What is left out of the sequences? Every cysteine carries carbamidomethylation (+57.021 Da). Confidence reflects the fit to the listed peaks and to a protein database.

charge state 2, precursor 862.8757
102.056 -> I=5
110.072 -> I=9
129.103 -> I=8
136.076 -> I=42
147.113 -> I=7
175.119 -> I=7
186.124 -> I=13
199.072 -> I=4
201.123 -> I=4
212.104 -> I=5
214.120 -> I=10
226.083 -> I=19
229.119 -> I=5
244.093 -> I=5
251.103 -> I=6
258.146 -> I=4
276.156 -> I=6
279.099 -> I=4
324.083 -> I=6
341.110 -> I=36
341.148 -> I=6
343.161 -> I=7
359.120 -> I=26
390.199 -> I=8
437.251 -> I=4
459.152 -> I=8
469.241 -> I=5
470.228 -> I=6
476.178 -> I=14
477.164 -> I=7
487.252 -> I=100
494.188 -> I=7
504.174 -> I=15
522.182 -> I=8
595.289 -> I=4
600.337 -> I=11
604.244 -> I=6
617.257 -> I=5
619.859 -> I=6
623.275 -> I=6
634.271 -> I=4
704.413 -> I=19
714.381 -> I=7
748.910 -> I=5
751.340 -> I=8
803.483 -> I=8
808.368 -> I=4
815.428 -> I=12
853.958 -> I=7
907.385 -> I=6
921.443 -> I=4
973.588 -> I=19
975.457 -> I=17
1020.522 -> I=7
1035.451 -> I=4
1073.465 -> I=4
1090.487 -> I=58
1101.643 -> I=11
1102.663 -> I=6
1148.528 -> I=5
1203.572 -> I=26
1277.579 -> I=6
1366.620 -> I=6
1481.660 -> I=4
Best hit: ENDYIDCTNLPNEK [99%]
Modified residues: only the fixed ones; Elemental formula: C71H109N19O29S; Calculated mass: 1723.7359 Da; Mass error: +0.5 ppm; Intensity explained: 66%; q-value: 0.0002; From protein: LCCL/lectin adhesive-like protein 1 (PF3D7_1407000, Q8IM24); Organism: Plasmodium falciparum; Order not fixed by the main ion series: E1-N2
Matched peaks:
102.056 a1
129.103 y1-H2O
136.076 Imm-Y
147.113 y1
212.104 int(PN)
226.083 b2-H2O
244.093 b2
251.103 int(DY-CO)
258.146 y2-H2O
276.156 y2
279.099 int(DY)
341.110 b3-H2O
341.148 int(PNE)
359.120 b3
390.199 y3
469.241 y4-H2O
470.228 y4-NH3
487.252 y4
494.188 a4
504.174 b4-H2O
522.182 b4
600.337 y5
617.257 b5-H2O
714.381 y6
815.428 y7
975.457 y8
1073.465 y9-NH3
1090.487 y9
1203.572 y10
1481.660 y12
Further peaks fit a co-eluting peptide: VEAADHQGIVPAVYVR (2+), giving y1 175.119, b2 229.119, y3 437.251, y6 704.413, b7 751.340, y7 803.483, b9 921.443, y9 973.588, y10 1101.643

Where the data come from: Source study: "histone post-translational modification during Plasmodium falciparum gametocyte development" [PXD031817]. The sample originates from Plasmodium falciparum 3D7. Sample details: strain: 3D7; material: gametocytes; extract: acid-extracted histones, in-gel digest. Cleaved with trypsin. Data acquired on Q Exactive Plus.